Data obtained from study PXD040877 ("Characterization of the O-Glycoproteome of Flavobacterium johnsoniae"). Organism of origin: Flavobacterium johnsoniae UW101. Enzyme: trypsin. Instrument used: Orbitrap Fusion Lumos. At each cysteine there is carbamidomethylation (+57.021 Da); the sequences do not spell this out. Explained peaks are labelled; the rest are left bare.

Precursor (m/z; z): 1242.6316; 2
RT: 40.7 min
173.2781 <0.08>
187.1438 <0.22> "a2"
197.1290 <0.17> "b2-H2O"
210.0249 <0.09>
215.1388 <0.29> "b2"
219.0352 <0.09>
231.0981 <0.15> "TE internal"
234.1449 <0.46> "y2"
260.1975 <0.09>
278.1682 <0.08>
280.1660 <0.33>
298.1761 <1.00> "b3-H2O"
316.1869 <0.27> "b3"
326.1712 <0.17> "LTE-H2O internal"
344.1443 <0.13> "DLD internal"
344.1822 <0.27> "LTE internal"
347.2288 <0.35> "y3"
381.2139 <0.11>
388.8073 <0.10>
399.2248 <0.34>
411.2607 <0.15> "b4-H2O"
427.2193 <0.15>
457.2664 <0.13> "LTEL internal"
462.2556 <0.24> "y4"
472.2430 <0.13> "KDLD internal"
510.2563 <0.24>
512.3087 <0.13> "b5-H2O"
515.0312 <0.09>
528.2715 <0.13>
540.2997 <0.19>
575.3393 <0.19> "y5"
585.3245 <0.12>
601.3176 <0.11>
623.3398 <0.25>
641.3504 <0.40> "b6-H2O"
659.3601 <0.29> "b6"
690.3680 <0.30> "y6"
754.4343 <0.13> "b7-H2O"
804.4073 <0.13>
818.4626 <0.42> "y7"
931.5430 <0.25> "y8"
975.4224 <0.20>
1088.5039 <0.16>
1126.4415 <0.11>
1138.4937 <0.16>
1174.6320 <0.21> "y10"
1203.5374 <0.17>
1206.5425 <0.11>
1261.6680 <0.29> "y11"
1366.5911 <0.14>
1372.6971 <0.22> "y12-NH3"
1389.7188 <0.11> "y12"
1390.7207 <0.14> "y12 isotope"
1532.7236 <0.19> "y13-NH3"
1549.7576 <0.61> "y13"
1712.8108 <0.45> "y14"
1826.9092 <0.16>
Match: ITTLTELYCQSNELKDLDISK
Conf.: 99%
Not ruled out: n/a
PTMs: only the fixed ones
Formula: C107H178N26O39S
Monoisotopic mass: 2483.2465 Da
Precursor mass error: +0.9 ppm
Bond coverage: 15 of 20
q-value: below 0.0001
Species: Flavobacterium johnsoniae
Neutral mass: 2483.249 Da